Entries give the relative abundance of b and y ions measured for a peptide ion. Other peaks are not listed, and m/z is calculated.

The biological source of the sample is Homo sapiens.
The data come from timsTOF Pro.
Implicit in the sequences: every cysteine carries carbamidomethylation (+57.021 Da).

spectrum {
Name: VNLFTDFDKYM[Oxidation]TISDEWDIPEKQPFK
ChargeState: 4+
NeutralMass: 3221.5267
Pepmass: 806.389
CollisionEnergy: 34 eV
peak_mz  rel. int.  ion
214.119  36  b2
327.203  97  b3
391.234  44  y3
437.245  73  y7 2+
474.271  40  b4
493.787  37  y8 2+
540.772  62  b9 2+
551.301  73  y9 2+
575.319  9  b5
644.340  50  y10 2+
647.388  31  y5
690.346  23  b6
695.821  41  b11 2+
708.862  76  y11 2+
746.345  34  b12 2+
776.430  26  y6
802.887  66  b13 2+
809.891  100  y13 2+
837.414  14  b7
846.403  48  b14 2+
866.433  23  y14 2+
873.483  50  y7
916.957  48  y15 2+
952.441  72  b8
968.438  36  b16 2+
986.567  17  y8
990.475  20  y16 2+
1101.594  41  y9
1193.567  39  y19 2+
1324.615  30  y21 2+
}

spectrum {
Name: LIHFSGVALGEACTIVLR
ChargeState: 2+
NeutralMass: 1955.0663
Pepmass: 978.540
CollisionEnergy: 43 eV
peak_mz  rel. int.  ion
288.203  45  y2
364.234  100  b3
387.271  63  y3
500.355  36  y4
511.303  60  b4
598.335  35  b5
655.356  30  b6
754.425  97  b7
761.434  33  y6
825.462  60  b8
832.471  28  y7
938.546  19  b9
961.514  30  y8
995.567  31  b10
1018.535  44  y9
1124.610  33  b11
1131.619  16  y10
1195.647  14  b12
1202.656  26  y11
1301.725  44  y12
1358.746  39  y13
1445.778  14  y14
}

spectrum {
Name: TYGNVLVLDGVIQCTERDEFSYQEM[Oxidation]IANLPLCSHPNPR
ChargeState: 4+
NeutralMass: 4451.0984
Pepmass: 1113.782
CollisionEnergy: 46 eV
peak_mz  rel. int.  ion
265.118  39  b2
434.198  42  y7 2+
436.183  96  b4
483.267  61  y4
535.251  68  b5
539.267  47  y9 2+
595.809  45  y10 2+
648.335  50  b6
652.830  100  y11 2+
744.891  10  y13 2+
747.404  37  b7
860.488  9  b8
882.930  38  y15 2+
1032.536  75  b10
1072.007  28  y18 2+
1077.526  54  y9
1131.604  11  b11
1155.557  24  b20 2+
1344.634  9  b23 2+
1482.673  42  b25 2+
}

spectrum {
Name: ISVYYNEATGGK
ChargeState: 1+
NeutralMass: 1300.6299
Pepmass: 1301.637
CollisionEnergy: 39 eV
peak_mz  rel. int.  ion
433.241  98  y5
562.283  76  y6
676.326  17  y7
740.361  17  b6
869.404  100  b7
1002.453  87  y9
1041.489  44  b9
1188.553  83  y11
}

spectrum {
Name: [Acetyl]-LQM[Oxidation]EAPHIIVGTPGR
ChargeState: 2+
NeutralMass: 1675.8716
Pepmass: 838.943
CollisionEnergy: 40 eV
peak_mz  rel. int.  ion
284.160  89  b2
329.193  100  y3
430.241  84  y4
431.196  66  b3
487.262  80  y5
560.238  62  b4
586.331  74  y6
631.276  96  b5
699.415  60  y7
812.499  37  y8
865.387  61  b7
949.558  12  y9
978.471  49  b8
1046.611  73  y10
1091.555  33  b9
1117.648  50  y11
1190.624  29  b10
1246.690  27  y12
}

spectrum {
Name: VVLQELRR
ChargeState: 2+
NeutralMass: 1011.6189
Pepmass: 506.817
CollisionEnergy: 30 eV
peak_mz  rel. int.  ion
199.144  73  b2
312.228  16  b3
331.220  40  y2
440.287  19  b4
444.304  83  y3
569.329  32  b5
573.347  30  y4
701.405  100  y5
814.489  54  y6
838.515  30  b7
913.558  36  y7
}

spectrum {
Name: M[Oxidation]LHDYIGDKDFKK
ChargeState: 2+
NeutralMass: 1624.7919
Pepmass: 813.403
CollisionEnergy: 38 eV
peak_mz  rel. int.  ion
261.127  64  b2
275.208  79  y2
398.186  100  b3
422.276  27  y3
513.213  80  b4
537.303  82  y4
665.398  15  y5
676.276  54  b5
789.360  16  b6
837.446  60  y7
846.381  52  b7
961.408  12  b8
1113.594  28  y9
1204.530  31  b10
1365.680  13  y11
}

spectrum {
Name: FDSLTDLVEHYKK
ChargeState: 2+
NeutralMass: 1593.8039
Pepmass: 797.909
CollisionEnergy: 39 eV
peak_mz  rel. int.  ion
263.103  65  b2
275.208  57  y2
350.135  96  b3
438.271  77  y3
463.219  44  b4
564.266  94  b5
575.330  100  y4
679.293  31  b6
704.373  65  y5
792.377  27  b7
803.441  49  y6
916.525  68  y7
1020.488  44  b9
1031.552  44  y8
1132.600  64  y9
1157.547  26  b10
1245.684  17  y10
1320.611  28  b11
1332.716  43  y11
1447.743  23  y12
}

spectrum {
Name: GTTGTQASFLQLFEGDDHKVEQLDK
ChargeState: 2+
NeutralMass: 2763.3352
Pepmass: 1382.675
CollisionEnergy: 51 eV
peak_mz  rel. int.  ion
503.282  51  y4
632.325  52  y5
704.321  58  b8
731.393  100  y6
851.389  42  b9
859.488  27  y7
964.473  42  b10
996.547  57  y8
1092.532  51  b11
1111.574  13  y9
1283.623  30  y11
}

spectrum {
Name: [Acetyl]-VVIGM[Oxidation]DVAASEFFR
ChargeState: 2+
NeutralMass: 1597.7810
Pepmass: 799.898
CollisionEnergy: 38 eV
peak_mz  rel. int.  ion
241.155  61  b2
322.187  55  y2
354.239  42  b3
411.260  40  b4
469.256  84  y3
558.296  58  b5
598.298  100  y4
673.323  45  b6
685.330  47  y5
756.367  39  y6
772.391  64  b7
827.405  66  y7
914.465  33  b9
926.473  45  y8
1041.500  77  y9
1188.535  21  y10
1245.557  18  y11
1277.608  8  b12
1358.641  24  y12
}

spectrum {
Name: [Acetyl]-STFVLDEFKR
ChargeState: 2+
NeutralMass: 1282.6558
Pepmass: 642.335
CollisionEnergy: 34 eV
peak_mz  rel. int.  ion
231.098  28  b2
303.214  18  y2
378.166  39  b3
450.282  19  y3
477.234  18  b4
579.325  50  y4
590.318  27  b5
694.352  91  y5
705.345  20  b6
807.436  100  y6
834.388  9  b7
906.504  61  y7
1053.573  48  y8
1154.620  8  y9
}

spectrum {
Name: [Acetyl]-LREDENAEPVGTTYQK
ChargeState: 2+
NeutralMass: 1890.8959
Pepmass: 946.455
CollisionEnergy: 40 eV
peak_mz  rel. int.  ion
275.171  57  y2
312.203  68  b2
438.235  26  y3
539.282  22  y4
556.273  23  b4
640.330  50  y5
685.315  66  b5
697.352  44  y6
870.395  80  b7
893.473  99  y8
999.438  100  b8
1093.552  26  y10
1195.559  13  b10
1252.580  40  b11
1580.708  10  y14
}

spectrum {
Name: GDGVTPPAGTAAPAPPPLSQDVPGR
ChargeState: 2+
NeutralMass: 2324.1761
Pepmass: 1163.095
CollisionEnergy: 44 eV
peak_mz  rel. int.  ion
329.193  72  y3
428.262  100  y4
430.193  39  b5
527.246  37  b6
543.289  42  y5
671.347  44  y6
695.336  34  b8
752.357  26  b9
758.379  37  y7
853.405  48  b10
924.442  19  b11
995.479  54  b12
1065.569  36  y10
1162.621  25  y11
1163.569  40  b14
1330.711  9  y13
1401.749  11  y14
1573.833  10  y16
1630.855  11  y17
}

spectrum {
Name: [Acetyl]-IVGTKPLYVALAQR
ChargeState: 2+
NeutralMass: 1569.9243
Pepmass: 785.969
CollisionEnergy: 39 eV
peak_mz  rel. int.  ion
312.192  63  b3
374.215  14  y3
413.239  49  b4
487.299  18  y4
541.334  38  b5
558.336  24  y5
657.404  72  y6
751.471  36  b7
820.468  16  y7
933.552  12  y8
1013.603  8  b9
1030.604  100  y9
1158.699  51  y10
1259.747  19  y11
}